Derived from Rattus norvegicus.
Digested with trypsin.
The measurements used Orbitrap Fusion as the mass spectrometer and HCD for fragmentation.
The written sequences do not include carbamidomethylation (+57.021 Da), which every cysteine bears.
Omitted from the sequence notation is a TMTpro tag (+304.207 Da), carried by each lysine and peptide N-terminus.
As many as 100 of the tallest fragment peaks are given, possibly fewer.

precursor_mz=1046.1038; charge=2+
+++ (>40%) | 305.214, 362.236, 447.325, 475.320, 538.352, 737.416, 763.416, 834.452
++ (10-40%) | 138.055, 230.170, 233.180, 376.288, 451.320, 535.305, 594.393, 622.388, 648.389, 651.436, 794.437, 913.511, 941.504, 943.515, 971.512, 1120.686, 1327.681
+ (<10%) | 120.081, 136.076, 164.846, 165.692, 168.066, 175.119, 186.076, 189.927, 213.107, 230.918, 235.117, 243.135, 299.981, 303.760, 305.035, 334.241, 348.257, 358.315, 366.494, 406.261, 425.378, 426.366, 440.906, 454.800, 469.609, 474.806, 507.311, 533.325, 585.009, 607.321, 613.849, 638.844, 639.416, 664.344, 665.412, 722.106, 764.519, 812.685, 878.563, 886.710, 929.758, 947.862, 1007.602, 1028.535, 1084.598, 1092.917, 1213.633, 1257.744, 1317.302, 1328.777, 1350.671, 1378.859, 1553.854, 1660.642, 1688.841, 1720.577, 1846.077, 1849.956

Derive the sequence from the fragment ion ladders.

The precursor sits at m/z 1046.1038 with charge 2+, so the neutral mass is 2090.193 Da.

With water plus a proton (19.018) as the starting point, the y ladder from the C-terminus reads:
y1 451.320: +432.302 = K(+304.21)
y2 538.352: +87.032 = S
y3 651.436: +113.084 = L/I
y4 764.519: +113.083 = L/I
y5 878.563: +114.044 = N
y6 1007.602: +129.039 = E
y7 1120.686: +113.084 = L/I
y8 1257.744: +137.058 = H
y9 1328.777: +71.033 = A
Delta (MH+ - last y): 762.42 = unidentified residues

b series, reading in from the N-terminus, initial value a proton (1.007):
b1 406.261: +405.254 = T with the terminal +304.21
b2 535.305: +129.044 = E
b3 648.389: +113.084 = L/I
b4 763.416: +115.027 = D
b5 834.452: +71.036 = A
b6 971.512: +137.060 = H
b7 1084.598: +113.086 = L/I
b8 1213.633: +129.035 = E
b9 1327.681: +114.048 = N
b11 1553.854: +226.173 = a mass that would fit L/I + L/I
Gap between the last b ion and the whole peptide (MH+, less water): 519.34 = maybe K(+304.21) + S; order not shown

The match is TELDAHLENLLSK (calculated mass 2090.187 Da). Telling L from I takes more than these masses.

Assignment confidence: 99%
Peak annotations:
* 451.320 = y1
* 538.352 = y2
* 651.436 = y3
* 764.519 = y4
* 878.563 = y5
* 1007.602 = y6
* 1120.686 = y7
* 1257.744 = y8
* 1328.777 = y9
* 406.261 = b1
* 535.305 = b2
* 648.389 = b3
* 763.416 = b4
* 834.452 = b5
* 971.512 = b6
* 1084.598 = b7
* 1213.633 = b8
* 607.321 = b8++
* 1327.681 = b9
* 664.344 = b9++
* 1553.854 = b11
* 507.311 = a2
* 943.515 = a6
* 305.214 = tag ion